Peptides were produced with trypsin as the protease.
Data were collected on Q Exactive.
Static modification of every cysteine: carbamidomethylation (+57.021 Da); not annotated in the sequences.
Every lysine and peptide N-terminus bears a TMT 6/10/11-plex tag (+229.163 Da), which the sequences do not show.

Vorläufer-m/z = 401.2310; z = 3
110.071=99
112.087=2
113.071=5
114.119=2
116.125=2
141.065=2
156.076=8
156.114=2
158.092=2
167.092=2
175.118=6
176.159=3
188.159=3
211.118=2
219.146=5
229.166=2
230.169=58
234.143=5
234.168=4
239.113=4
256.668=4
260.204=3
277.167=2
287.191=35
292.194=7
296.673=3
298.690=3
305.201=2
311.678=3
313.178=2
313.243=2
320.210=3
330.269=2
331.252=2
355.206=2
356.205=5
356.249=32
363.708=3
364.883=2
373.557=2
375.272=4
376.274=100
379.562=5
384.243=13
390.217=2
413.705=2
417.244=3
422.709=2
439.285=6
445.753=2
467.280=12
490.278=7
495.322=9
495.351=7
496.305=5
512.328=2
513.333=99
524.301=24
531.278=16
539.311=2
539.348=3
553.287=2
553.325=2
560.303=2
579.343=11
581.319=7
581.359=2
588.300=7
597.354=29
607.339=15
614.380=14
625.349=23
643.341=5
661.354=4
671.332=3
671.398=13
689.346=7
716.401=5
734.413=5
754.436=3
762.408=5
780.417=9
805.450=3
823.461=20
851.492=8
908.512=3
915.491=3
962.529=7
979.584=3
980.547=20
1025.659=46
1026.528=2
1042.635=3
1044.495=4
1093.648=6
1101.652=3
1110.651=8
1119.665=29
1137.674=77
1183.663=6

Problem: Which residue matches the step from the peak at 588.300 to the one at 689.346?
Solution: Gap of 101.046 observed, consistent with residue mass 101.048 for threonine (T).

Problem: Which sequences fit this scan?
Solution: GPM[Oxidation]GTHK
How sure: confident

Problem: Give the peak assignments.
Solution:
| m/z | ion |
|---|---|
| 110.071 | imm H |
| 211.118 | TH-CO internal |
| 230.169 | cleaved tag |
| 239.113 | TH internal |
| 287.191 | b1 |
| 298.690 | y3-H2O²⁺ |
| 356.249 | a2 |
| 376.274 | y1 |
| 384.243 | b2 |
| 413.705 | b6²⁺ |
| 467.280 | b3-CH4SO |
| 495.322 | y2-H2O |
| 496.305 | y2-NH3 |
| 513.333 | y2 |
| 524.301 | b4-CH4SO |
| 531.278 | b3 |
| 560.303 | a4 |
| 588.300 | b4 |
| 597.354 | y3-NH3 |
| 614.380 | y3 |
| 625.349 | b5-CH4SO |
| 661.354 | a5 |
| 671.332 | b5-H2O |
| 671.398 | y4 |
| 689.346 | b5 |
| 754.436 | y5-CH4SO |
| 762.408 | b6-CH4SO |
| 851.492 | y6-CH4SO |
| 915.491 | y6 |

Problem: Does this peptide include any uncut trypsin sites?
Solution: The peptide contains none.